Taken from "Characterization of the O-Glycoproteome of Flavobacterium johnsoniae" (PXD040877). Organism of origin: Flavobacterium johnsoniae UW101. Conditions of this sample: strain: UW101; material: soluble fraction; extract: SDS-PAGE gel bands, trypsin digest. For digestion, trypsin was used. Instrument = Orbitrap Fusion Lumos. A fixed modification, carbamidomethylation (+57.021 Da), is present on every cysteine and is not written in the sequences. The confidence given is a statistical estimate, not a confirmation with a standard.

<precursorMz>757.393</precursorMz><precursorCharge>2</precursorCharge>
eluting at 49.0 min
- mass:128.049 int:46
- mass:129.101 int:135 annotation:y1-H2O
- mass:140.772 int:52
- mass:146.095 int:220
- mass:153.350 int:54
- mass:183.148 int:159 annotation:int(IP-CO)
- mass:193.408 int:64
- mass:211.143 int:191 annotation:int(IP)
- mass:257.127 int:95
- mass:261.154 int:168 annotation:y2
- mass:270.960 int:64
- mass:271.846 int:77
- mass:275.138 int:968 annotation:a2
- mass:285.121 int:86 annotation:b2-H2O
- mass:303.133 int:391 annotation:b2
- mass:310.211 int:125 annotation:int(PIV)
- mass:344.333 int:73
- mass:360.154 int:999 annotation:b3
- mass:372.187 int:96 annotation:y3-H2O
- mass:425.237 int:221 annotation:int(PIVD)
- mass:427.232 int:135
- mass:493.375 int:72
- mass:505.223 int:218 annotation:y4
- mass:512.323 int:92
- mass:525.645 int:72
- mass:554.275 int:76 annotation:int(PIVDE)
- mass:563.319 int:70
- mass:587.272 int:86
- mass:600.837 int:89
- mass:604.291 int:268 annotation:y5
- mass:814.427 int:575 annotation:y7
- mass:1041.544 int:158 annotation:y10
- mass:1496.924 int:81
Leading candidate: [+26.0157]-EFGIGGIPIVDENK (90%)
Modified residues: an acetaldehyde adduct on the N-terminus
Theoretical neutral mass: 1512.7824 Da
Share of listed intensity explained: 77%
Bonds covered: 7 of 13
Order not shown by the fragments: E1-F2, G5-I7, P8-I9, D11-E12, N13-K14